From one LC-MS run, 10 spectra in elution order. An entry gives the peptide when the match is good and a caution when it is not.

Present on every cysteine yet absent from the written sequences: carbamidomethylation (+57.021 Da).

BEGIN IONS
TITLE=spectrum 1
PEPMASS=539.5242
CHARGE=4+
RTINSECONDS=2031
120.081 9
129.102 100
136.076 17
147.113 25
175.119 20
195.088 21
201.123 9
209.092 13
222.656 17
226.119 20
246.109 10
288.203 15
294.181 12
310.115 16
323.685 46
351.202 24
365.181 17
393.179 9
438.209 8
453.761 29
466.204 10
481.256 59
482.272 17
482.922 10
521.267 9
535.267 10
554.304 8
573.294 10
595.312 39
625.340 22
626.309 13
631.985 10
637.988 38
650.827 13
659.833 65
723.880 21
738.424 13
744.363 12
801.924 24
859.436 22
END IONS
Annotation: 175.119 -> y_1 +R, 288.203 -> y_2 +L, 222.656 -> y_3²⁺ +R, 323.685 -> y_5²⁺ +SD, 481.256 -> y_8²⁺ +SLN[Deamidated], 595.312 -> y_10²⁺ +LD, 659.833 -> y_11²⁺ +E, 723.880 -> y_12²⁺ +K, 482.922 -> y_12³⁺, 801.924 -> y_14²⁺ +GV, 859.436 -> y_15²⁺ +D, 573.294 -> y_15³⁺, 637.988 -> y_17³⁺ +GH, 438.209 -> b_4, 744.363 -> y_6-NH3, 650.827 -> y_11-H2O²⁺, 226.119 -> b_2-H2O, 535.267 -> prec-NH3⁴⁺, 195.088 -> internal GH, 201.123 -> internal SL, 310.115 -> internal GHD
Best match: DKGHDGVKELDSLN[Deamidated]SDRLR, 0.99
Precursor mass error: +0.5 ppm | Organism: Homo sapiens

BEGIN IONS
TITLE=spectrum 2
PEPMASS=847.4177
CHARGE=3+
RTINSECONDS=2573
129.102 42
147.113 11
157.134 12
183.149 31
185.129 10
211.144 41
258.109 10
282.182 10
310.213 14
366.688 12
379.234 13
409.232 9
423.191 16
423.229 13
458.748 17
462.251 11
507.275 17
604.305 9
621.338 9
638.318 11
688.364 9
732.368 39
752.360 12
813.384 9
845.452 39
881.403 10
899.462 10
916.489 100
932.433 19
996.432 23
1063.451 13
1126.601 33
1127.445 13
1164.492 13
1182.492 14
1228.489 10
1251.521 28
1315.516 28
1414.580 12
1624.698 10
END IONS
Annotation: 147.113 -> y_1 +K, 423.191 -> y_3 +M[Oxidation]E, 638.318 -> y_5 +SK, 752.360 -> y_6 +N, 881.403 -> y_7 +E, 996.432 -> y_8 +D, 604.305 -> b_5, 732.368 -> b_6 +Q, 366.688 -> b_6²⁺, 845.452 -> b_7 +I, 423.229 -> b_7²⁺, 916.489 -> b_8 +A, 458.748 -> b_8²⁺, 507.275 -> b_9²⁺ +P, 129.102 -> y_1-H2O, 688.364 -> y_6-CH4SO, 932.433 -> y_8-CH4SO, 899.462 -> b_8-NH3, 157.134 -> internal IA-CO, 183.149 -> internal PL-CO, 185.129 -> internal IA, 211.144 -> internal PL, 258.109 -> internal QE, 282.182 -> internal IAP, 310.213 -> internal PLV
Best match: KFAQEQIAPLVSTMDENSKM[Oxidation]EK, 0.99
Precursor mass error: +0.6 ppm | Organism: Homo sapiens

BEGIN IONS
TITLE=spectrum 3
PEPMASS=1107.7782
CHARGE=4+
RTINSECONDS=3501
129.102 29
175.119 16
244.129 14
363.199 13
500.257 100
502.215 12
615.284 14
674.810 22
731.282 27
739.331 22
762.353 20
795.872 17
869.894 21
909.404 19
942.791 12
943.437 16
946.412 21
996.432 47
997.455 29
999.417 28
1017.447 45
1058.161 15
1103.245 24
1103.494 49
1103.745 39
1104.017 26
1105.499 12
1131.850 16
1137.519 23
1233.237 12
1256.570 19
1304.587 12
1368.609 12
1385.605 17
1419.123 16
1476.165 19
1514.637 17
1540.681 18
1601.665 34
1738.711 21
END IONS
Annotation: 175.119 -> y_1 +R, 363.199 -> y_3 +ST, 500.257 -> y_4 +H, 615.284 -> y_5 +D, 762.353 -> y_6 +F, 869.894 -> y_14²⁺, 244.129 -> b_2 +KD, 502.215 -> b_4 +EE, 731.282 -> b_6 +ND, 946.412 -> b_8 +SK, 1017.447 -> b_9 +A, 674.810 -> b_12²⁺ +PPH, 739.331 -> b_13²⁺ +E, 795.872 -> b_14²⁺ +L, 1104.017 -> b_19²⁺, 942.791 -> b_24³⁺, 1368.609 -> y_11-NH3
Best match: KDEENDSKAPPHELTEEEKQQILHSEEFLSFFDHSTR isolated at M+1, 0.85 / none of these, 0.15
Organism: Homo sapiens

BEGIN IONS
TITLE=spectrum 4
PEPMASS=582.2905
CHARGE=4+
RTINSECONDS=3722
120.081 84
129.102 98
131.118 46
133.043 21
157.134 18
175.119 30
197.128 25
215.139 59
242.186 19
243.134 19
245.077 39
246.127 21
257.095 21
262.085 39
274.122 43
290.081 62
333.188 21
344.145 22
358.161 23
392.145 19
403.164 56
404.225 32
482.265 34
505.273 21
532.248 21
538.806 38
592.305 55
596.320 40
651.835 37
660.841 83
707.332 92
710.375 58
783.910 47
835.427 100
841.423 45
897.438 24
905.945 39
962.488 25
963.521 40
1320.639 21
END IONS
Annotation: 175.119 -> y_1 +R, 333.188 -> y_3 +AS, 404.225 -> y_4 +A, 505.273 -> y_5 +T, 592.305 -> y_6 +S, 707.332 -> y_7 +D, 835.427 -> y_8 +K, 963.521 -> y_9 +K, 482.265 -> y_9²⁺, 538.806 -> y_10²⁺ +L, 596.320 -> y_11²⁺ +D, 660.841 -> y_12²⁺ +E, 710.375 -> y_13²⁺ +V, 783.910 -> y_14²⁺ +F, 841.423 -> y_15²⁺ +D, 905.945 -> y_16²⁺ +E, 962.488 -> y_17²⁺ +L, 274.122 -> b_2 +LC, 403.164 -> b_3 +E, 651.835 -> y_12-H2O²⁺, 897.438 -> y_16-NH3²⁺, 246.127 -> a_2, 215.139 -> internal EL-CO, 242.186 -> internal LK, 243.134 -> internal EL, 245.077 -> internal ED, 262.085 -> internal CE-CO, 290.081 -> internal CE, 344.145 -> internal VED, 358.161 -> internal LED, 392.145 -> internal EDF, 120.081 -> imm F, 133.043 -> imm C(cam)
Best match: LCELEDFVEDLKKDSTAASR, 0.99
Precursor mass error: +7.3 ppm | Organism: Homo sapiens

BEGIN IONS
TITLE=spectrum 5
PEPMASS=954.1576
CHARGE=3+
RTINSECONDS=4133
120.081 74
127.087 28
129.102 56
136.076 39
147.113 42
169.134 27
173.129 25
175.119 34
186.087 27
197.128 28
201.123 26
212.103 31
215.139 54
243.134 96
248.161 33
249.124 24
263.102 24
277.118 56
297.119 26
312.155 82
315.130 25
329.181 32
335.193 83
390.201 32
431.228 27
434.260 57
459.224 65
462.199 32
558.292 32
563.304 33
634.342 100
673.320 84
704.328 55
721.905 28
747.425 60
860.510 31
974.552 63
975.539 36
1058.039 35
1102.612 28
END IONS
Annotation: 147.113 -> y_1 +K, 248.161 -> y_2 +T, 335.193 -> y_3 +S, 434.260 -> y_4 +V, 563.304 -> y_5 +E, 634.342 -> y_6 +A, 747.425 -> y_7 +I, 860.510 -> y_8 +L, 974.552 -> y_9 +N, 1102.612 -> y_10 +Q, 243.134 -> b_2 +IE, 390.201 -> b_3 +F, 704.328 -> b_6 +EGQ, 129.102 -> y_1-H2O, 215.139 -> a_2, 169.134 -> internal PV-CO, 186.087 -> internal GQ, 197.128 -> internal PV, 212.103 -> internal PN, 249.124 -> internal EF-CO, 263.102 -> internal DF, 277.118 -> internal EF, 297.119 -> internal EGQ-H2O, 312.155 -> internal PVD, 315.130 -> internal EGQ, 459.224 -> internal PVDF, 462.199 -> internal FEGQ, 558.292 -> internal PVDFV, 673.320 -> internal PVDFVD, 120.081 -> imm F
Best match: IEFEGQPVDFVDPNK[Carbamyl]QNLIAEVSTK, 0.95
Precursor mass error: +7.7 ppm | Organism: Homo sapiens

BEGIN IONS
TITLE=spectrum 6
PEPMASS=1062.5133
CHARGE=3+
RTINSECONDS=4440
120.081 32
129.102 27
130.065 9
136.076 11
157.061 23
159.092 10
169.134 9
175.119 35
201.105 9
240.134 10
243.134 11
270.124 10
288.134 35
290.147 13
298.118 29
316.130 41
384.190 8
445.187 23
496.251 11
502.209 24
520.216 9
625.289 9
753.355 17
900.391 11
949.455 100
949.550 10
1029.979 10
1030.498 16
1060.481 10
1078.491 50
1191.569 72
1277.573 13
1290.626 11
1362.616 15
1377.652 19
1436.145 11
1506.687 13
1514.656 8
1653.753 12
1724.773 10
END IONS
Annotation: 175.119 -> y_1 +R, 496.251 -> y_4 +SSF, 625.289 -> y_5 +E, 753.355 -> y_6 +Q, 949.455 -> y_8 +PV, 316.130 -> b_2 +EW, 520.216 -> b_4 +FG, 298.118 -> b_2-H2O, 445.187 -> b_3-H2O, 502.209 -> b_4-H2O, 288.134 -> a_2, 243.134 -> internal IE, 120.081 -> imm F, 159.092 -> imm W
Best match: EWFGLGGEQAEEKAFESVIEPVQESSFR, 0.90
Precursor mass error: +6.0 ppm | Organism: Homo sapiens

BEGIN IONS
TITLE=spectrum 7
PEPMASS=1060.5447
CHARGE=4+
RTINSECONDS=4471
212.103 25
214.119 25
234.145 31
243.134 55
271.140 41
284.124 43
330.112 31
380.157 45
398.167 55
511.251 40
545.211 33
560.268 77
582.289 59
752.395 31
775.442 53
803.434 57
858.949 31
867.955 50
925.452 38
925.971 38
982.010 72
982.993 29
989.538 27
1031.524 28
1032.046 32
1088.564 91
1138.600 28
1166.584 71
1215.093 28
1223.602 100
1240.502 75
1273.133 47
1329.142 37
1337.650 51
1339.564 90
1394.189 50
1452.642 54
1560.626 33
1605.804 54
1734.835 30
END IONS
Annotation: 775.442 -> y_7, 989.538 -> y_9 +VD, 803.434 -> y_14²⁺, 867.955 -> y_15²⁺ +E, 982.010 -> y_17²⁺ +LD, 1088.564 -> y_19²⁺ +NV, 212.103 -> b_3 +GGP, 398.167 -> b_5 +AD, 511.251 -> b_6 +L, 582.289 -> b_7 +A, 752.395 -> b_9 +GL, 858.949 -> y_15-H2O²⁺, 380.157 -> b_5-H2O, 271.140 -> internal VNG, 284.124 -> internal PAD
Best match: GGPADLAGLEDEDVIIEVNGVNVLDEPYEKVVDRIQSSGK, 0.90
Precursor mass error: +6.3 ppm

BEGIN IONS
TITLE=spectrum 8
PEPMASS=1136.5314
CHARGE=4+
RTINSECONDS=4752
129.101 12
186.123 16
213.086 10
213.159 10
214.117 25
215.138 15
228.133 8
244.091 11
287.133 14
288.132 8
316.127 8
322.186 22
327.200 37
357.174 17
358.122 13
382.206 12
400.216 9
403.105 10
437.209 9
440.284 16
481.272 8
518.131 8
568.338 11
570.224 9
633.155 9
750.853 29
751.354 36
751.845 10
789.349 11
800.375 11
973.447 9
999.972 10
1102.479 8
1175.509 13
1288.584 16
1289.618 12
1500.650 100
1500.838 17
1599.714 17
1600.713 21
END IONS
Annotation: 322.186 -> y_2 +FR, 437.209 -> y_3 +D, 750.853 -> y_13²⁺, 214.117 -> b_2 +NV, 327.200 -> b_3 +L, 440.284 -> b_4 +L, 568.338 -> b_5 +Q, 186.123 -> a_2, 287.133 -> internal GQT, 357.174 -> internal LEN, 400.216 -> internal LGQT, 403.105 -> internal DDDG, 751.354 -> y_13²⁺ iso1
Best match: NVLLQM[Oxidation]EEEEDDDDGDIVLENLGQTIVPDLGSLESQHDFR, 0.60 / none of these, 0.40

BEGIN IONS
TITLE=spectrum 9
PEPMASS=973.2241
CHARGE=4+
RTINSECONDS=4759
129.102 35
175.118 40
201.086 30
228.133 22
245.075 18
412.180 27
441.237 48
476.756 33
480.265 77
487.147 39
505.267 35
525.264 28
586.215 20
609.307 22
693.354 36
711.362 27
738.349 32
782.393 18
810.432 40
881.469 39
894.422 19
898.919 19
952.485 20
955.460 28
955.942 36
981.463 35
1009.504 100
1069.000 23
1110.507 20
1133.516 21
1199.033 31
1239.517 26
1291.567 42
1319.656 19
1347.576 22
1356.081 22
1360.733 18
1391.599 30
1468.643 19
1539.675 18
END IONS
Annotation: 175.118 -> y_1 +R, 480.265 -> y_4 +PAH, 609.307 -> y_5 +E, 738.349 -> y_6 +E, 981.463 -> y_9 +SGV, 1110.507 -> y_10 +E, 898.919 -> y_16²⁺, 955.460 -> y_17²⁺ +L, 711.362 -> b_8, 810.432 -> b_9 +V, 881.469 -> b_10 +A, 693.354 -> b_8-H2O, 228.133 -> internal AGV, 412.180 -> internal PGGAE, 525.264 -> internal PGGAEL
Best match: VPGGAELSVAAGVAEGQMENILQEATKEESGVEEPAHR, 0.90
Precursor mass error: -3.3 ppm | Organism: Homo sapiens

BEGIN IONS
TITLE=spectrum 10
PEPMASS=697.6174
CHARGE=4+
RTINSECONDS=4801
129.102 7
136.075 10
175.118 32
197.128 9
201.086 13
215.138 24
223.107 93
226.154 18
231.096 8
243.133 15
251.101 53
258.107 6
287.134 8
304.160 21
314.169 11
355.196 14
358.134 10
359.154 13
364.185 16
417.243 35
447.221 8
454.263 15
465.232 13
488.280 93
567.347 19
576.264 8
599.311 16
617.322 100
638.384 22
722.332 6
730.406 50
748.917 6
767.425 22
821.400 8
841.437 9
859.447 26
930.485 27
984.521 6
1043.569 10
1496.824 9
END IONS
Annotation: 175.118 -> y_1 +R, 304.160 -> y_2 +E, 417.243 -> y_3 +L, 488.280 -> y_4 +A, 617.322 -> y_5 +E, 730.406 -> y_6 +L, 859.447 -> y_7 +E, 930.485 -> y_8 +A, 1043.569 -> y_9 +L, 1496.824 -> y_13, 748.917 -> y_13²⁺, 251.101 -> b_2 +SY, 364.185 -> b_3 +L, 465.232 -> b_4 +T, 722.332 -> b_6 +EQ, 821.400 -> b_7 +V, 287.134 -> y_2-NH3, 599.311 -> y_5-H2O, 841.437 -> y_7-H2O, 447.221 -> b_4-H2O, 576.264 -> b_5-H2O, 223.107 -> a_2, 197.128 -> internal LT-H2O, 201.086 -> internal AE, 215.138 -> internal LT, 226.154 -> internal PK, 231.096 -> internal TE, 243.133 -> internal EL, 258.107 -> internal EQ, 314.169 -> internal LAE, 355.196 -> internal PKE, 358.134 -> internal NQD, 359.154 -> internal TEQ, 454.263 -> internal DLPK, 567.347 -> internal PKEVL, 638.384 -> internal PKEVLA, 136.075 -> imm Y
Best match: SYLTEQVNQDLPKEVLAELEALER, 0.99
Precursor mass error: +2.4 ppm | Organism: Homo sapiens

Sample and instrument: Biological source: Homo sapiens. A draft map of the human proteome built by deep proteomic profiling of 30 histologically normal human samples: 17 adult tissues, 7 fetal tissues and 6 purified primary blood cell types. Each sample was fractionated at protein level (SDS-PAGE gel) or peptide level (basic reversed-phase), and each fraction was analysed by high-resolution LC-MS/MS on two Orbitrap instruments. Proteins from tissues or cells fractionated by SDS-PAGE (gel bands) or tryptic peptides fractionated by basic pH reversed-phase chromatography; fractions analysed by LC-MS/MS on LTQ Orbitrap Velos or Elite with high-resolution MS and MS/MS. Conditions of this sample: clinical group: histologically normal; time: fetal; material: liver; extract: basic reversed-phase peptide fractionation; method: basic reversed-phase fractionation, LTQ Orbitrap Elite; fraction: 14. Protease: trypsin. MS2 fragmentation method: HCD.